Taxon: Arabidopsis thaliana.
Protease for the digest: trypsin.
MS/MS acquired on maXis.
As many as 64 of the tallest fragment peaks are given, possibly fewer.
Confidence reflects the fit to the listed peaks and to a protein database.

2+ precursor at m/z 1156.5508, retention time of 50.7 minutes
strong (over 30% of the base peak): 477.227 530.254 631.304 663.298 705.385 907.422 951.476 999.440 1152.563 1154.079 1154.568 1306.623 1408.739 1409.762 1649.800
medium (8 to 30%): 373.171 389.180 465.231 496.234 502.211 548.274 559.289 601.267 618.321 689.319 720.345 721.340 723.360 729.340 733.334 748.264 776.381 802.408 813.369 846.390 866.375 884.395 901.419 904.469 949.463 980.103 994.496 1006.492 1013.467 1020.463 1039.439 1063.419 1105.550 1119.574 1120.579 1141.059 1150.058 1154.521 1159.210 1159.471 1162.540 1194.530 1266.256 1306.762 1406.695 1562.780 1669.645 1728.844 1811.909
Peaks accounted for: [(373.171, "b4"), (477.227, "y5"), (502.211, "b5"), (663.298, "y7"), (776.381, "y8"), (907.422, "y9"), (1006.492, "y10"), (1063.419, "b10-NH3"), (1119.574, "y11"), (1306.623, "b12"), (1562.780, "y15")]
Best match: VSEGEFTDSQIIVMLGEN(deam)GTGK
How sure: about even, 40%
Other contenders: none close
Observed mass: 2311.087 Da